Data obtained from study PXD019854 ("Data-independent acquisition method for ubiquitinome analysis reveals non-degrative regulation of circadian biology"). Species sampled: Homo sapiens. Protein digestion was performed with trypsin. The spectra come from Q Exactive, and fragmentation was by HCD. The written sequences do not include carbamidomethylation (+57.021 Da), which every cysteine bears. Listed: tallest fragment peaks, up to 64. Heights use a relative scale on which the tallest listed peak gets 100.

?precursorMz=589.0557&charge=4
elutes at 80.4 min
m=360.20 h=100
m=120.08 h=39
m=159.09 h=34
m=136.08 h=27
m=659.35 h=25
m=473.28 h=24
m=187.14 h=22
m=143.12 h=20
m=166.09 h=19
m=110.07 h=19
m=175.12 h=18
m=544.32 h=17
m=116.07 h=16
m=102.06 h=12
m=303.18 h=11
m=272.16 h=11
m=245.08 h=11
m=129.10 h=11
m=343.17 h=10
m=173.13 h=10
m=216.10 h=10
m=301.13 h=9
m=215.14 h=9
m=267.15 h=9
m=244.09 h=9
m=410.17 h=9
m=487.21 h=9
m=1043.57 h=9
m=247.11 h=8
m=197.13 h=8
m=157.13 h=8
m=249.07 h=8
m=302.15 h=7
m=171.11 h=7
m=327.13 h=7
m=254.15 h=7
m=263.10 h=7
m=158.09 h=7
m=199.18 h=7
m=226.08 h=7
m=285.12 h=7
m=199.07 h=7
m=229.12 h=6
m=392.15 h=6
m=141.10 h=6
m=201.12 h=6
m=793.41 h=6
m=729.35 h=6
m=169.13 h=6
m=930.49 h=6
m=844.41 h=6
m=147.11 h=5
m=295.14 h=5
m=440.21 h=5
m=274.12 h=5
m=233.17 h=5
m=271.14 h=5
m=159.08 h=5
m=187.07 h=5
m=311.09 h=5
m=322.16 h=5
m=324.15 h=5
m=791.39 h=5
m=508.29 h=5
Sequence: TK(+114.04)K(+114.04)ACLIFFDEIDAIGGAR
Conf.: 80%
Alternative assignments: -
Neutral mass: 2352.194 Da
Peaks accounted for: 175.12 (y(1)); 303.18 (y(3)); 360.20 (y(4)); 473.28 (y(5)); 544.32 (y(6)); 659.35 (y(7)); 930.49 (b(6)); 1043.57 (b(7)); 791.39 (b(11) 2+); 158.09 (y(1)-NH3); 343.17 (y(4)-NH3); 392.15 (FDE internal); 410.17 (FFD internal); 102.06 (imm E); 120.08 (imm F)